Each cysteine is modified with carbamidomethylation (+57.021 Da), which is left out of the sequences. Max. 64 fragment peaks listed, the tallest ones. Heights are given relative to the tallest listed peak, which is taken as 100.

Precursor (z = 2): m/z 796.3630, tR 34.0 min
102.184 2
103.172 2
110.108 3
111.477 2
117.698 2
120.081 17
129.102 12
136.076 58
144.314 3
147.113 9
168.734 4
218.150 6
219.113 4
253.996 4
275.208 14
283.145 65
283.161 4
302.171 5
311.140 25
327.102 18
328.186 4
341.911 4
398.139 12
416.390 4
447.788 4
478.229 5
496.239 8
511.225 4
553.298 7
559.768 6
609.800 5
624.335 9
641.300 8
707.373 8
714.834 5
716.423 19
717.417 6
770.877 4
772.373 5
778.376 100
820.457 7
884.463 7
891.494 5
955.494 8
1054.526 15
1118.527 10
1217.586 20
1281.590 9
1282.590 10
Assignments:
mz,ion
120.081,imm. F
129.102,y1-H2O
136.076,imm. Y
147.113,y1
275.208,y2
283.145,a2
311.140,b2
327.102,int. YM[Dioxidation]
398.139,int. YM[Dioxidation]A
478.229,int. AYDK
511.225,int. YM[Dioxidation]AL
553.298,y4
559.768,y9²⁺
624.335,y5
641.300,y10²⁺
707.373,y6-CH4SO
714.834,y11²⁺
820.457,y7-CH4SO
884.463,y7
891.494,y8-CH4SO
955.494,y8
1054.526,y9-CH4SO
1118.527,y9
1217.586,y10-CH4SO
1281.590,y10
1282.590,y10 13C
Candidates: {"YFYM[Dioxidation]ALM[Oxidation]AYDKK": 0.90}
Formula: C74H106N14O21S2 | Calculated mass: 1590.7098 Da | Precursor mass error: +1.0 ppm | Share of listed intensity explained: 65% | Bonds covered: 9 of 11 | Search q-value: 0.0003 | Protein's organism: Prevotella intermedia | Measured neutral mass: 1590.711 Da

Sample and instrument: Species sampled: Prevotella intermedia ATCC 25611 = DSM 20706. Conditions of this sample: strain: ATCC 25611; medium: brain-heart infusion and tryptic soy broth with hemin, vitamin K and cysteine; time: 24 h growth. The peptides result from digestion with trypsin. The experiment used Orbitrap Fusion Lumos as its mass spectrometer.